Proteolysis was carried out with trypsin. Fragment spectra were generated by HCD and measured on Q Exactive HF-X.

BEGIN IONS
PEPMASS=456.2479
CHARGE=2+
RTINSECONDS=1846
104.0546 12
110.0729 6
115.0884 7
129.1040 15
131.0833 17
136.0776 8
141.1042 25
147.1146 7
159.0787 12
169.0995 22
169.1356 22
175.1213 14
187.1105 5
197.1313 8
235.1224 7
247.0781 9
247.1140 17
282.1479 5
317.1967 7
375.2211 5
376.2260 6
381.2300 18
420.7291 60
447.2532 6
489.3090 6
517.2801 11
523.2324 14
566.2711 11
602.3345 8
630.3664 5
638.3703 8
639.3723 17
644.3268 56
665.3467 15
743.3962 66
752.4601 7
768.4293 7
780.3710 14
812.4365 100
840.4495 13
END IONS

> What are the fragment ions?
247.11  y2 +PM
644.33  y6
743.40  y7 +V
840.45  y8 +P
420.73  y8++
169.10  b2 +AP
141.10  a2
282.15  internal PSP
104.05  M immonium

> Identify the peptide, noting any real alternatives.
APVGRPSPM (95%)

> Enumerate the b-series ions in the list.
b2.

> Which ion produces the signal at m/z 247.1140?
Assignment for m/z 247.1140: y2, i.e. the last 2 residues (PM), charge 1+.

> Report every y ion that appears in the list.
y2, y6, y7 and y8.